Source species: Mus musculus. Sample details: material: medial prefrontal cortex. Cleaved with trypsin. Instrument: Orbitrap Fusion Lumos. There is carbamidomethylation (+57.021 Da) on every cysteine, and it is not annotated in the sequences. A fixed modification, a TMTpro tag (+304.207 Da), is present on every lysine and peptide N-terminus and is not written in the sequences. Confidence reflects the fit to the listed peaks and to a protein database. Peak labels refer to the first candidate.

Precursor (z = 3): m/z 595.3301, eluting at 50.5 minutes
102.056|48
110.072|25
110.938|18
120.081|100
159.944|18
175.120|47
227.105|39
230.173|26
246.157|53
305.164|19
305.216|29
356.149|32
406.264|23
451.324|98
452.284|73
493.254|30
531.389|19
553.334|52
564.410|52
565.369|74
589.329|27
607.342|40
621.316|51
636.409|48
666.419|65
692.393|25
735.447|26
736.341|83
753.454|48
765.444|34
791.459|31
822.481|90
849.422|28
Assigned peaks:
175.120  y1 +R
493.254  y5
621.316  y6 +Q
736.341  y7 +D
849.422  y8 +I
452.284  b1 +F
565.369  b2 +I
636.409  b3 +A
765.444  b4 +E
822.481  b5 +G
305.164  y2-17
589.329  p-18(3+)
102.056  imm(E)
120.081  imm(F)
305.216  tag ion
Peptide matches: {"FIAEGIIDQGGGFR": "almost certain, 99%"}
Modified residues: only the fixed ones | Monoisotopic mass: 1782.9589 Da | Mass error: +5.3 ppm | Share of listed intensity explained: 53% | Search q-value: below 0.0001 | Source protein: E3 ubiquitin-protein ligase HECTD3 (Hectd3, Q3U487) | Residues: 532-545 | Species: Mus musculus | Order taken from the database: G10-F13